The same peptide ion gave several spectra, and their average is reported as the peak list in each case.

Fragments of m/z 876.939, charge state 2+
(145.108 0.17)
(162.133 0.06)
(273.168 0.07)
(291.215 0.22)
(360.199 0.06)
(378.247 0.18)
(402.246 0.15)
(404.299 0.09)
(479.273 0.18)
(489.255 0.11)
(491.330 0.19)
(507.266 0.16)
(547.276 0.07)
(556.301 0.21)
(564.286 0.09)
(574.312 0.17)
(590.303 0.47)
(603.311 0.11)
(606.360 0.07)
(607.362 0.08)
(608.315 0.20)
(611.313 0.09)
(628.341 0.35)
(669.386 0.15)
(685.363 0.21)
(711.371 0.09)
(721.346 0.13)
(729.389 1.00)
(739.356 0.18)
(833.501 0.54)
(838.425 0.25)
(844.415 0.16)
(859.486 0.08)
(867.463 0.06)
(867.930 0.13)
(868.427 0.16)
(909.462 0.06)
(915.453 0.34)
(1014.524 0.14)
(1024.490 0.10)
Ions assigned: y3 +NLR = 402.246, y5 +PE = 628.341, y6 +T = 729.389, y7 +D = 844.415, y8 +A = 915.453, y9 +V = 1014.524, b1 +[iTRAQ4plex]-Q = 273.168, b2 +S = 360.199, b3 +F = 507.266, b4 +T = 608.315, b5 +M = 739.356, b6 +V = 838.425, b7 +A = 909.462, b8 +D = 1024.490, y5-NH3 = 611.313, y6-H2O = 711.371, b3-H2O = 489.255, b4-H2O = 590.303, b5-H2O = 721.346, a3 = 479.273, parent-H2O++ = 867.930, parent-NH3++ = 868.427, cleaved tag = 145.108
Peptide call: [iTRAQ4plex]-QSFTMVADTPENLR [99%]
Calculated mass: 1751.8634 Da; Order not shown by the fragments: P10-E11, N12-R14

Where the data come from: The specimen is from Plasmodium falciparum. Fragmented by HCD.